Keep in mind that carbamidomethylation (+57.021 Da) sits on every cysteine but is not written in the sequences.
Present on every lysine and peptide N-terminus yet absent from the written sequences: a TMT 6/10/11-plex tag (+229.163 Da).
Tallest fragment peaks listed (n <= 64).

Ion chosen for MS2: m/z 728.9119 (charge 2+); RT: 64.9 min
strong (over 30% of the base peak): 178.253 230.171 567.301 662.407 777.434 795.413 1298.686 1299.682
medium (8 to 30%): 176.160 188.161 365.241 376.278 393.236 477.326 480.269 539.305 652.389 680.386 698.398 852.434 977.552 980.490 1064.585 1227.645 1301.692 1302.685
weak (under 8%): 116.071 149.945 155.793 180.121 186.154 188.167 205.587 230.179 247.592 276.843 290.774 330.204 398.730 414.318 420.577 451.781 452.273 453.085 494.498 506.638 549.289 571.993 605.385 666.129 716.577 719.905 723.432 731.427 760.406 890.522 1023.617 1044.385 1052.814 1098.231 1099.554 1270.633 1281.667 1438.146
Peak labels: whole tag (230.171); a1 (365.241); y1 (376.278); b1 (393.236); a2 (452.273); y2 (477.326); b2 (480.269); a3 (539.305); b3-H2O (549.289); b3 (567.301); y3 (605.385); a4 (652.389); y4 (662.407); b4 (680.386); prec-H2O²⁺ (719.905); y5-NH3 (760.406); y5 (777.434); b5 (795.413); b6 (852.434); y6 (890.522); y7 (977.552); b7 (980.490); y8 (1064.585)
Candidate sequences:
  YSSLN[Deamidated]GQTK (very strong, 99%)
Modifications: deamidation on N5
Monoisotopic mass: 1455.7975 Da
Protein match: DegT/DnrJ/EryC1/StrS aminotransferase (Dhaf_1037, B8FZM3)
Species: Desulfitobacterium hafniense
Stretches of unproven order: none

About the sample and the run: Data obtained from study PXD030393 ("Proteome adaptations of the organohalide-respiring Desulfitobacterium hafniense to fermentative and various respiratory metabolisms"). The material is from Desulfitobacterium hafniense DCB-2. Experimental condition: strain: DCB-2; material: cells; extract: OFF-Gel peptide fraction; fraction: 08. Peptides were generated by digestion with trypsin. The peptide ions were fragmented by HCD; the mass spectrometer was Orbitrap Fusion Lumos.